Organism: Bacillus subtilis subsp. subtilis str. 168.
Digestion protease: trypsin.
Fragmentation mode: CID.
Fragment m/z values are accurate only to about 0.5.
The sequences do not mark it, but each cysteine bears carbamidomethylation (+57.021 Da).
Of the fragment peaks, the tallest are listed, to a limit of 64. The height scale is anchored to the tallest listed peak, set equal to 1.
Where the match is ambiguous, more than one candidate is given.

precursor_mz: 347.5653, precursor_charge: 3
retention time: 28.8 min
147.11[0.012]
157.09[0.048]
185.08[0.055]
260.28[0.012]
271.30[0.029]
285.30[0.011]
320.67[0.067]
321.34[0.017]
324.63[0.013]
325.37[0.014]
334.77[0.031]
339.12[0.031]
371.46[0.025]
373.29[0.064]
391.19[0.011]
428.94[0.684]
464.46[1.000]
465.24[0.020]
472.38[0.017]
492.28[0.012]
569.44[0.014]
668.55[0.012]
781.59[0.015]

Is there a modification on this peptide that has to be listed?
No.

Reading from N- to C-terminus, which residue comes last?
Lysine, symbol K.

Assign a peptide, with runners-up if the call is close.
{"LADRIVILK": 0.99}

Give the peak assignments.
a2 = 157.09, b2 = 185.08, y2 = 260.28, b6^2 = 334.77, y6^2 = 371.46, y3 = 373.29, y7^2 = 428.94, y8^2 = 464.46, y4 = 472.38, b5 = 569.44, b6 = 668.55, b7 = 781.59

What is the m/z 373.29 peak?
The signal at m/z 373.29 is annotated y3: the last 3 residues (ILK), charge 1+.

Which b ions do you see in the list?
b2, b5, b6 and b7.

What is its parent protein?
Choline transport ATP-binding protein OpuBA (opuBA, Q45460), residues 202 to 210; it is shared, with other genes numbering 1.